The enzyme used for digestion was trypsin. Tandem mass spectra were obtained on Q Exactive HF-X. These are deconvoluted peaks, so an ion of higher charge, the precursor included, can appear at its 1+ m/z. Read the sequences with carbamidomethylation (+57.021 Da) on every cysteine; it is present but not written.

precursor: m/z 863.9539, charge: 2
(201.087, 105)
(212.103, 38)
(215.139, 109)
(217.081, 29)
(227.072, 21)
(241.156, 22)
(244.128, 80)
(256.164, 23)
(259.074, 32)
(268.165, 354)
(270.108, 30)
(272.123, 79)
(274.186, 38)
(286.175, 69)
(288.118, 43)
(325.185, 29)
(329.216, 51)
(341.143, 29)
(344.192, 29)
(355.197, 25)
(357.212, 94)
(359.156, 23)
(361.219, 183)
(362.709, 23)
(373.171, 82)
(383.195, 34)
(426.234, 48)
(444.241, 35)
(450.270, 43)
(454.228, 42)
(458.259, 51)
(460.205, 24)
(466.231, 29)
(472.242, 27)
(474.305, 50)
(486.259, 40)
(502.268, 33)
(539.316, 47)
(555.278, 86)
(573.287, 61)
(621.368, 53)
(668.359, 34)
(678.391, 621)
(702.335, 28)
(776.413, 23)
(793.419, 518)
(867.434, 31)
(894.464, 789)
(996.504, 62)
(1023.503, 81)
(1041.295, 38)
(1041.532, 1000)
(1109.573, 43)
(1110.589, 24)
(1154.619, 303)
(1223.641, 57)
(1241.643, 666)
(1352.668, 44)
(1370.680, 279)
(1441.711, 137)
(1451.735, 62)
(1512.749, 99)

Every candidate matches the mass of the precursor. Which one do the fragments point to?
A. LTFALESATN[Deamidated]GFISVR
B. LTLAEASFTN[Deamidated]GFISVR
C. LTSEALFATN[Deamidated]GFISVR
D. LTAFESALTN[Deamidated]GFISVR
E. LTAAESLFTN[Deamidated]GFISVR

The peptide is LTAAESLFTN[Deamidated]GFISVR (E). Matched b and y ions: 9 for A, 10 for B, 9 for C, 11 for D and 18 for E.

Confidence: 0.99
Fragment ions:
201.09 → AE internal
215.14 → b2
217.08 → ES internal
244.13 → TAA internal
268.17 → b3-18
270.11 → AES-18 internal
272.12 → AAE internal
274.19 → y2
286.18 → b3
288.12 → AES internal
329.22 → a4
344.19 → y3-17
357.21 → b4
359.16 → AAES internal
361.22 → y3
373.17 → TAAE internal
458.26 → a5
474.31 → y4
486.26 → b5
555.28 → b6-18
573.29 → b6
621.37 → y5
668.36 → b7-18
678.39 → y6
793.42 → y7
894.46 → y8
1041.53 → y9
1154.62 → y10
1223.64 → y11-18
1241.64 → y11
1352.67 → y12-18
1370.68 → y12
1441.71 → y13
1512.75 → y14